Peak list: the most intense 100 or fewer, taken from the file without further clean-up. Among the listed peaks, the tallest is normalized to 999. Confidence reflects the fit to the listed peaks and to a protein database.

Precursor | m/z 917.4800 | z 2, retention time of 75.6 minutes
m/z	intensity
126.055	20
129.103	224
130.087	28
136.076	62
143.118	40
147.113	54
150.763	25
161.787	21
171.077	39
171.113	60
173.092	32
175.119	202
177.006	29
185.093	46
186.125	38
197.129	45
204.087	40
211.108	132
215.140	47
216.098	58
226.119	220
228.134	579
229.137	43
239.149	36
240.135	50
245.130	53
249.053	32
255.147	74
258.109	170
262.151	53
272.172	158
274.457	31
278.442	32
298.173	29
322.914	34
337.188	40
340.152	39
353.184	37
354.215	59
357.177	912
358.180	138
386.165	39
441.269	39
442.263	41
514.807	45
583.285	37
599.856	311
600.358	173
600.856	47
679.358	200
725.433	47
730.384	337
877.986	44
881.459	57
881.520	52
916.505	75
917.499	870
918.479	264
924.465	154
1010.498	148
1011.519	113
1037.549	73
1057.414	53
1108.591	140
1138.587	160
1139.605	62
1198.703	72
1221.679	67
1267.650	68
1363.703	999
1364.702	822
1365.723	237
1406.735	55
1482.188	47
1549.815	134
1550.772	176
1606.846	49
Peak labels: 1363.70 -> y11, 357.18 -> b3, 1364.70 -> y11 iso1, 228.13 -> b2, 730.38 -> y12-NH3^2+, 226.12 -> int PQ, 175.12 -> y1, 679.36 -> y5, 258.11 -> int QE, 1138.59 -> y9, 272.17 -> y2, 1010.50 -> y8, 358.18 -> b3 iso1, 211.11 -> b2-NH3, 255.15 -> y2-NH3, 136.08 -> Imm-Y, 354.22 -> int PQK, 881.46 -> y7, 245.13 -> int PF, 229.14 -> b2 iso1, 340.15 -> b3-NH3
What it could be:
  VQEIPQKETTPFYPR isolated at M+1: 90%
Formula: C84H129N21O25
Matched intensity: 54%
Bonds covered: 9 of 14
From protein: GDP-mannose 4,6 dehydratase (GMDS, O60547)
Protein positions: 162-176
Protein's organism: Homo sapiens
Order not fixed by the main ion series: V1-Q2, P5-Q6, P11-Y13

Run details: Sample origin: Homo sapiens. Conditions of this sample: material: colon mucosa biopsy (sigmoid); clinical group: ulcerative colitis (non-inflamed tissue); method: nanoLC C18, Q Exactive Plus, positive DDA, label-free. The peptides result from digestion with trypsin. Dissociation method: HCD.